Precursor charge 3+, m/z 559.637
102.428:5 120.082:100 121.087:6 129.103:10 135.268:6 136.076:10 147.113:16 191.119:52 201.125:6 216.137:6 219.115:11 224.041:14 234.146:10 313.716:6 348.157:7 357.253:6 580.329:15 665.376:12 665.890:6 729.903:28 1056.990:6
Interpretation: AFEGLADRLQQTISK, probability 90%
Calculated monoisotopic mass: 1675.8893 Da | Explained intensity: 83% | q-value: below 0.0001 | Taxon: Bacillus subtilis | Precursor neutral mass: 1675.889 Da
Labelled peaks: Imm-F at 120.082, Imm-F 13C at 121.087, y1-H2O at 129.103, y1 at 147.113, a2 at 191.119, internal IS at 201.125, y2-H2O at 216.137, b2 at 219.115, y2 at 234.146, b3 at 348.157, y10(2+) at 580.329, y12(2+) at 665.376, y13(2+) at 729.903

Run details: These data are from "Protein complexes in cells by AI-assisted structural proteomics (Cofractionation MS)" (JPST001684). Biological source: Bacillus subtilis subsp. subtilis str. 168. The sample: strain: 168. Enzymatic digestion was performed using trypsin. The mass spectrometer was Q Exactive.